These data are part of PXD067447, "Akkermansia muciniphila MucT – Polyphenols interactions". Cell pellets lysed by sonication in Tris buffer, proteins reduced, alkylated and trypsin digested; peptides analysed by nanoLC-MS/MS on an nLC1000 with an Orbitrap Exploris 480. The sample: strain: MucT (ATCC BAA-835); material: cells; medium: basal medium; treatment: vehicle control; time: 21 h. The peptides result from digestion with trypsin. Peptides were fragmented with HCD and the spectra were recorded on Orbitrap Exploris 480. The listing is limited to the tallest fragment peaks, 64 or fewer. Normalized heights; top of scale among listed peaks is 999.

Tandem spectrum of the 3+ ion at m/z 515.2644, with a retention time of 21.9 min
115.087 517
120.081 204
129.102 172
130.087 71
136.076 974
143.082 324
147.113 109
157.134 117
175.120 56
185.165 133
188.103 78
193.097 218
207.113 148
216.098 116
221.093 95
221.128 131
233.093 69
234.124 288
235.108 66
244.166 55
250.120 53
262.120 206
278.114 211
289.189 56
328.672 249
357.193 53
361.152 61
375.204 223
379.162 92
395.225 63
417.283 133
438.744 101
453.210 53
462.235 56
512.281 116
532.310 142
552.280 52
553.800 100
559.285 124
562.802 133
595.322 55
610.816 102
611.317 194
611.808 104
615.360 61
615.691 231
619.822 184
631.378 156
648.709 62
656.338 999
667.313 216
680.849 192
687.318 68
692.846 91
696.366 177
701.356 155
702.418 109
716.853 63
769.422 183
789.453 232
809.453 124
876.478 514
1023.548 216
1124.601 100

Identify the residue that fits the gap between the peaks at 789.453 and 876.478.
Delta = 87.025; match: serine (S) (residue mass 87.032).

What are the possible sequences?
AAYNTFSSAVDKAAK [99%]

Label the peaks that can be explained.
- 115.09: a2+
- 120.08: imm. F
- 129.10: y1-H2O+
- 130.09: y1-NH3+
- 136.08: imm. Y
- 143.08: b2+
- 147.11: y1+
- 188.10: int NT-CO
- 207.11: int AY-CO
- 216.10: int NT
- 235.11: int AY
- 250.12: int YN-CO
- 278.11: int YN
- 289.19: y3+
- 361.15: int YNT-H2O
- 379.16: int YNT
- 395.23: y8++
- 417.28: y4+
- 438.74: y9++
- 512.28: y10++
- 532.31: y5+
- 553.80: y11-H2O++
- 562.80: y11++
- 610.82: y12-H2O++
- 611.32: y12-NH3++
- 619.82: y12++
- 631.38: y6+
- 692.85: y13-NH3++
- 701.36: y13++
- 702.42: y7+
- 789.45: y8+
- 876.48: y9+
- 1023.55: y10+
- 1124.60: y11+

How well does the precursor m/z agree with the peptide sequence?
The error is +2.3 ppm, given a calculated m/z of 515.2632.